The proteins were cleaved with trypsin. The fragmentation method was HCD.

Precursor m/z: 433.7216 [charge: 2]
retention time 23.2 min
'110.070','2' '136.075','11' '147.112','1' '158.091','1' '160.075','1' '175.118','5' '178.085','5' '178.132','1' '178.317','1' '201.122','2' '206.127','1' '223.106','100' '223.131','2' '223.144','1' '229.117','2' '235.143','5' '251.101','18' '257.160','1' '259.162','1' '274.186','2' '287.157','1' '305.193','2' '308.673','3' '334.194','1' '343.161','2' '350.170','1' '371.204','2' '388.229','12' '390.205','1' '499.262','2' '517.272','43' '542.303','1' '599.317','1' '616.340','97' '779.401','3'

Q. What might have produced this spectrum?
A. SYVENVR, probability 99%

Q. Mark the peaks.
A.
175.118 y1
274.186 y2
388.229 y3
517.272 y4
616.340 y5
308.673 y5^2+
779.401 y6
390.205 y6^2+
251.101 b2
350.170 b3
158.091 y1-NH3
257.160 y2-NH3
371.204 y3-NH3
499.262 y4-H2O
599.317 y5-NH3
223.106 a2
201.122 int VE-CO
229.117 int VE
343.161 int VEN
136.075 imm(Y)

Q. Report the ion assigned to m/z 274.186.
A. The ion at m/z 274.186 is y2, corresponding to the last 2 residues (VR), charge 1+.